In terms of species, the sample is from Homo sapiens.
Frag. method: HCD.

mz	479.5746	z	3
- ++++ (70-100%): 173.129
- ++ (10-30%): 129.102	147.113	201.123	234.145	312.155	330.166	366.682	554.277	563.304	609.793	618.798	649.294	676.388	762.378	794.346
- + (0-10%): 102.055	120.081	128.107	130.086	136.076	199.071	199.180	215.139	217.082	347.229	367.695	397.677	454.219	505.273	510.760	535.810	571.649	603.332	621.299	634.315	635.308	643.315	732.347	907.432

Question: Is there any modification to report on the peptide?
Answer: Yep: carbamidomethylation on C7.

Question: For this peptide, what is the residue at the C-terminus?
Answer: That is lysine (K).

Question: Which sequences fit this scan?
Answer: SLESLIC[+57.0215]ESRDK, probability 99%

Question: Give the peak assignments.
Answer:
| m/z | ion |
|---|---|
| 147.113 | y1 |
| 505.273 | y4 |
| 634.315 | y5 |
| 794.346 | y6 |
| 397.677 | y6^2 |
| 907.432 | y7 |
| 454.219 | y7^2 |
| 510.760 | y8^2 |
| 554.277 | y9^2 |
| 618.798 | y10^2 |
| 201.123 | b2 |
| 330.166 | b3 |
| 129.102 | y1-H2O |
| 130.086 | y1-NH3 |
| 609.793 | y10-H2O^2 |
| 312.155 | b3-H2O |
| 173.129 | a2 |
| 199.071 | ES-H2O internal |
| 217.082 | ES internal |
| 102.055 | immonium E |

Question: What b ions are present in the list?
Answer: b2 and b3.

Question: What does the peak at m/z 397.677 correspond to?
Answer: What appears at m/z 397.677 is y6^2, namely the last 6 residues (CESRDK), charge 2+.